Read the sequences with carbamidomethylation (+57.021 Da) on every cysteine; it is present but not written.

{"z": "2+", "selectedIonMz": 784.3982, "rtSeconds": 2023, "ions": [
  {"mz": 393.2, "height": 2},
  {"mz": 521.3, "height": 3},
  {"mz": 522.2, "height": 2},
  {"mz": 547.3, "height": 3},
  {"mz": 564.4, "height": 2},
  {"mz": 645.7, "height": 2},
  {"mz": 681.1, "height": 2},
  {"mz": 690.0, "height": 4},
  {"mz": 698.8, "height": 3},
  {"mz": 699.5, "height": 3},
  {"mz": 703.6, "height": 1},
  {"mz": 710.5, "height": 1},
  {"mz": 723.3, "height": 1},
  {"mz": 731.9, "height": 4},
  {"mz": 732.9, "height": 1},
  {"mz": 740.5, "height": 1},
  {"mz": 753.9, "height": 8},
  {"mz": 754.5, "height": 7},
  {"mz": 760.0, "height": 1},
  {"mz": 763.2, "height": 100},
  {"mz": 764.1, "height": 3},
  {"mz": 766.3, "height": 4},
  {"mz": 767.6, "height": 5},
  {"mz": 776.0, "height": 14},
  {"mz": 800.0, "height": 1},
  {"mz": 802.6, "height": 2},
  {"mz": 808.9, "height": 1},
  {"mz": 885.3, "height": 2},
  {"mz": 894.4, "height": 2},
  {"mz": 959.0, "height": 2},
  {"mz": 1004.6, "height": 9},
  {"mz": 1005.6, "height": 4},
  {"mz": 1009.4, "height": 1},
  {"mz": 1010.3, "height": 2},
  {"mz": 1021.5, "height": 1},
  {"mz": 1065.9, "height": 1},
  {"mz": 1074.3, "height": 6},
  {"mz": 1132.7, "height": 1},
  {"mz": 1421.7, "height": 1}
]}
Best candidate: VYQGRVVSDK(+43.01)MDK
Match probability: 35%
Other contenders: none found
Precursor neutral mass: 1566.782 Da
Identified fragments:
- 547.3: y4-NH3
- 766.3: y6
- 802.6: b7
- 1004.6: b9
- 1005.6: b9 M+1

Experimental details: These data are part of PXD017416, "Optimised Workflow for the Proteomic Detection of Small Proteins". The sample derives from Bacillus subtilis subsp. subtilis str. 168. Conditions of this sample: strain: 168 trp+; material: cells; extract: Lys-C digest; method: LTQ Orbitrap Elite, CID. Dissociation method: CID. The fragment scans are low resolution (about ±0.5 m/z).